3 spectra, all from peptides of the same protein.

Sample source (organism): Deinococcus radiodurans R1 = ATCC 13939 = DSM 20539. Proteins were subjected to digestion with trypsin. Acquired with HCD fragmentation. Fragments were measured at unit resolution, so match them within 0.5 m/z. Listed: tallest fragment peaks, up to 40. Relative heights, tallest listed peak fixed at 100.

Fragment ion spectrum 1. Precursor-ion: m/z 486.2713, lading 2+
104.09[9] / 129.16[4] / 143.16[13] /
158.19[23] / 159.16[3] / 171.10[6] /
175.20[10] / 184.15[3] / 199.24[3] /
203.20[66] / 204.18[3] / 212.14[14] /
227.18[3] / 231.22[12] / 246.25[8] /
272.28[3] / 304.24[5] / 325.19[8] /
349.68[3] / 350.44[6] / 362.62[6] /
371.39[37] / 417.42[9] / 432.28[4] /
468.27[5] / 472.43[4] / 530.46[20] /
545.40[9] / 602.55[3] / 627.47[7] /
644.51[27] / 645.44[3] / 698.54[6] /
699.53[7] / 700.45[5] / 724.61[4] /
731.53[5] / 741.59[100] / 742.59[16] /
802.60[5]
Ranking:
#1 MVPNLLER [0.99]
Peak identities:
m/z 158.19: y1-NH3
m/z 175.20: y1
m/z 203.20: a2
m/z 231.22: b2
m/z 304.24: y2
m/z 371.39: y6^2
m/z 417.42: y3
m/z 530.46: y4
m/z 627.47: y5-NH3
m/z 644.51: y5
m/z 645.44: y5 iso1
m/z 741.59: y6
m/z 742.59: y6 iso1

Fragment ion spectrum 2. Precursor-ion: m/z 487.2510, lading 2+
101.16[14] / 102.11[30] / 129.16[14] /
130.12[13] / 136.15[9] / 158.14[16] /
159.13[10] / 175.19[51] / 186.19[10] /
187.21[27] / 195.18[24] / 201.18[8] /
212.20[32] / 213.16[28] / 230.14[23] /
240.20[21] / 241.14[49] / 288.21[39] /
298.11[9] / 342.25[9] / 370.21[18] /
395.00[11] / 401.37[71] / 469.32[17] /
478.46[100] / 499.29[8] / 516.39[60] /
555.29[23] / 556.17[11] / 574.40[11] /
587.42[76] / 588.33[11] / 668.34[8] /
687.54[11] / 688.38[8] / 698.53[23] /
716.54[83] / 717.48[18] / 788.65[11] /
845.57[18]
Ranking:
#1 QEEADLLR [0.99]
Peak identities:
m/z 101.16: a1
m/z 158.14: y1-NH3
m/z 175.19: y1
m/z 230.14: a2
m/z 240.20: b2-H2O
m/z 241.14: b2-NH3
m/z 288.21: y2
m/z 370.21: b3-NH3
m/z 401.37: y3
m/z 478.46: p-H2O^2
m/z 516.39: y4
m/z 555.29: b5-H2O
m/z 556.17: b5-H2O iso1
m/z 587.42: y5
m/z 588.33: y5 iso1
m/z 668.34: b6-H2O
m/z 716.54: y6
m/z 717.48: y6 iso1
m/z 845.57: y7

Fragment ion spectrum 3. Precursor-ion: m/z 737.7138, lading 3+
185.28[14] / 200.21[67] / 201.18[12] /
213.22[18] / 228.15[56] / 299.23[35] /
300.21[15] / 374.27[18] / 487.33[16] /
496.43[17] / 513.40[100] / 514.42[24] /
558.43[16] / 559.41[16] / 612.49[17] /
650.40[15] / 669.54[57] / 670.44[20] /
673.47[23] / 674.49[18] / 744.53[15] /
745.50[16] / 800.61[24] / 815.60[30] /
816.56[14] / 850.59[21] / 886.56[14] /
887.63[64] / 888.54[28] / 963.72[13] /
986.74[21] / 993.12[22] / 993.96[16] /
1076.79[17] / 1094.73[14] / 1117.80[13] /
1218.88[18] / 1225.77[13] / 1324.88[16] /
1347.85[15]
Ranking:
#1 NLAVESIHETMVSMGVPLQR [0.99]
Peak identities:
m/z 200.21: a2
m/z 228.15: b2
m/z 299.23: b3
m/z 496.43: y4-NH3
m/z 513.40: y4
m/z 514.42: y4 iso1
m/z 612.49: y5
m/z 669.54: y6
m/z 670.44: y6 iso1
m/z 800.61: y7 or b15^2
m/z 887.63: y8
m/z 888.54: y8 iso1
m/z 986.74: y9
m/z 1094.73: b10
m/z 1117.80: y10
m/z 1218.88: y11
m/z 1225.77: b11
m/z 1324.88: b12
m/z 1347.85: y12

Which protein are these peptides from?
Histidine utilization repressor HutC, putative (DR_0265, Q9RXP4).

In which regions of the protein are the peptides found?
MVPNLLER (167-174), NLAVESIHETMVSMGVPLQR (175-194), QEEADLLR (206-213).

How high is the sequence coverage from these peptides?
The coverage comes to 36 of 254 residues, or 14%.